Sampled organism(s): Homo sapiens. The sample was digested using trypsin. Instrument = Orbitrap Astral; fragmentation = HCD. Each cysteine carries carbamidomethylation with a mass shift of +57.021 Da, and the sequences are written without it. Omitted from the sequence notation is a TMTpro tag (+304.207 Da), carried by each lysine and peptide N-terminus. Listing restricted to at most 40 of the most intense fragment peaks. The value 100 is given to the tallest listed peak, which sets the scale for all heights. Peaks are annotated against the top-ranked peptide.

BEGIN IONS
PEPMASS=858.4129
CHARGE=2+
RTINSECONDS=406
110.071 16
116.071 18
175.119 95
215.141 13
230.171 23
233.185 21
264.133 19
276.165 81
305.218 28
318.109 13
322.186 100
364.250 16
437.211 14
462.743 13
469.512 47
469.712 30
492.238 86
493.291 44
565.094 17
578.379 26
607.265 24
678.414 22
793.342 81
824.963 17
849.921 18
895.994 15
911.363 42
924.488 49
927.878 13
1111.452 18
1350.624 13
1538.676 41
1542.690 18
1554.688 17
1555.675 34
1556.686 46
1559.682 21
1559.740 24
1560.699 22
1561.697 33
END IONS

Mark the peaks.
175.119: y1 +R
276.165: y2 +T
492.238: y4 +SE
607.265: y5 +D
793.342: y6 +W
493.291: b2 +ST
364.250: a1
578.379: a3
318.109: internal AMD

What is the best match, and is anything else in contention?
STLAMDWDSETR
Reliability: confident, 99%

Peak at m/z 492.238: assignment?
The ion observed at m/z 492.238 is y4. It represents the last 4 residues (SETR), charge 1+.

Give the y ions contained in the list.
y1, y2, y4, y5 and y6.

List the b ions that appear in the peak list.
b2.